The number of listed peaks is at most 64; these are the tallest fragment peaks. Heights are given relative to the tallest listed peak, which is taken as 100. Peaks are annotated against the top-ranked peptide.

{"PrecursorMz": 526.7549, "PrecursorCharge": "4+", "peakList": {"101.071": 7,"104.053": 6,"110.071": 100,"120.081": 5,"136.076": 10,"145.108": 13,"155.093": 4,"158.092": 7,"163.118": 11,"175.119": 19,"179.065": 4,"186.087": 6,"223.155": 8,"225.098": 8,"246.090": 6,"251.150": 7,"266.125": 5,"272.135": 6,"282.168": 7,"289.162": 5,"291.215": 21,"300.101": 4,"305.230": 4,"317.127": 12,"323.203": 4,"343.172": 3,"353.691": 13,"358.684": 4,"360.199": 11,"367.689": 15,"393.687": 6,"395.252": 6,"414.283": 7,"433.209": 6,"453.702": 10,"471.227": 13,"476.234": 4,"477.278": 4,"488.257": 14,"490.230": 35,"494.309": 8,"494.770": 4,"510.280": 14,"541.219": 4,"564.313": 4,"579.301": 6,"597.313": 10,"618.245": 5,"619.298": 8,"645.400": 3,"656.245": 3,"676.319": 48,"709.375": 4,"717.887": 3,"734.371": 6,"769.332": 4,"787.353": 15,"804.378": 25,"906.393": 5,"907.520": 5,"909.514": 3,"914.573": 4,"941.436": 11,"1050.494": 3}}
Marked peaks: y1+ +R (175.119) | y2+ +N (289.162) | y3+ +A (360.199) | y4+ +Q (488.257) | y5+ +M (619.298) | y6+ +G (676.319) | y7+ +Q (804.378) | y8+ +H (941.436) | y8++ (471.227) | b1+ +[iTRAQ4plex]-H (282.168) | b2+ +L (395.252) | b3+ +N[Deamidated] (510.280) | b4+ +S (597.313) | b5+ +H (734.371) | b5++ (367.689) | b6++ +M (433.209) | b7++ +N (490.230) | b8+ +A (1050.494) | y1-NH3+ (158.092) | y2-NH3+ (272.135) | y3-NH3+ (343.172) | y7-NH3+ (787.353) | b4-H2O+ (579.301) | b5-H2O++ (358.684) | int NA (186.087) | int LH-CO (223.155) | int SH (225.098) | int MN (246.090) | int LH (251.150) | int HQ (266.125) | int MNA (317.127) | imm(Q) (101.071) | imm(M) (104.053) | imm(H) (110.071) | cleaved tag (145.108)
Potential peptides:
1. [iTRAQ4plex]-HLN[Deamidated]SHMNALHQGMQANR (confidence 0.99)
Error: -3.2 ppm
Share of listed intensity explained: 74%
Bond coverage: 16 of 16
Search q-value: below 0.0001
Species: Mus musculus
Observed mass: 2102.990 Da
Order not shown by the fragments: none

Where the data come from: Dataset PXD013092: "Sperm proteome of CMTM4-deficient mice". Species: Mus musculus. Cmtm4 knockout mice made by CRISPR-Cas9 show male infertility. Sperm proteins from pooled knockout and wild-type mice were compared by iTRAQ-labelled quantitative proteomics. Sample details: material: sperm; itraq mix: Cmtm4 knockout and wild type. Proteins were proteolysed with trypsin. The experiment used Q Exactive as its mass spectrometer.